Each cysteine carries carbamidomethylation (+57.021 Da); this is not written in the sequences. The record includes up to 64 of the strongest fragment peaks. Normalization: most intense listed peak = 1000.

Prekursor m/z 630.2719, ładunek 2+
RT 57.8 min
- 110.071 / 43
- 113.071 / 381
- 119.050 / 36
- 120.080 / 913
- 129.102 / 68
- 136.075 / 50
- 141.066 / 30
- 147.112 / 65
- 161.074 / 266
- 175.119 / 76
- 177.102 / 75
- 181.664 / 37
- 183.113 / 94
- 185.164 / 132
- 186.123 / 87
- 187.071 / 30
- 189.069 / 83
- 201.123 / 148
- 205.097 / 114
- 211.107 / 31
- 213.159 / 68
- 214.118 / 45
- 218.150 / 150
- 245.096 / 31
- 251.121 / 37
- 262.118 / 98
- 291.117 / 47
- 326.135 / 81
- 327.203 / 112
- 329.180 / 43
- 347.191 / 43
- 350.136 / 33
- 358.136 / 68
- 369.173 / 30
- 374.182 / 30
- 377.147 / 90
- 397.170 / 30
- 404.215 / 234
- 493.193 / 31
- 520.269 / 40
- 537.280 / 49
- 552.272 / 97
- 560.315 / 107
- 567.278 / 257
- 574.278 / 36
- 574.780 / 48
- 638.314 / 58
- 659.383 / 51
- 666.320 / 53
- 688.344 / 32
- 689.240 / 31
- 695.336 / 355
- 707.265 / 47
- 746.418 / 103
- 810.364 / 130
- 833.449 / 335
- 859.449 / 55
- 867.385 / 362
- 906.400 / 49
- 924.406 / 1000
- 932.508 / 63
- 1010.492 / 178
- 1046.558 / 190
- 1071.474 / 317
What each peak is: 147.112 = y1 +K | 218.150 = y2 +A | 347.191 = y3 +E | 404.215 = y4 +G | 567.278 = y5 +Y | 638.314 = y6 +A | 695.336 = y7 +G | 810.364 = y8 +D | 867.385 = y9 +G | 924.406 = y10 +G | 1071.474 = y11 +F | 189.069 = b2 +GM | 129.102 = y1-18 | 201.123 = y2-17 | 329.180 = y3-18 | 397.170 = y8-17^2 | 906.400 = y10-18 | 161.074 = a2 | 177.102 = int. FG-28 | 187.071 = int. GE | 205.097 = int. FG | 262.118 = int. FGG | 350.136 = int. YGE | 377.147 = int. FGGD | 120.080 = imm. F | 136.075 = imm. Y
First choice: GMFGGDGAYGEAK
How sure: confident, 99%
Could also be: none
PTMs: none; Explained intensity: 62%; Bonds covered: 11 of 12; Source protein: Probable fatty acid synthase Fas (Fatty acid synthetase) (fas, P95029); Residues: 2278-2290; Organism: Mycobacterium tuberculosis; Neutral mass: 1258.529 Da; Stretches of unproven order: G1-M2

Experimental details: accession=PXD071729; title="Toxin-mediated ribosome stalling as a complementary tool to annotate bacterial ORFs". The sample material stems from Mycobacterium tuberculosis H37Rv. Enzymatic digestion was performed using trypsin. Instrument of acquisition: Orbitrap Eclipse.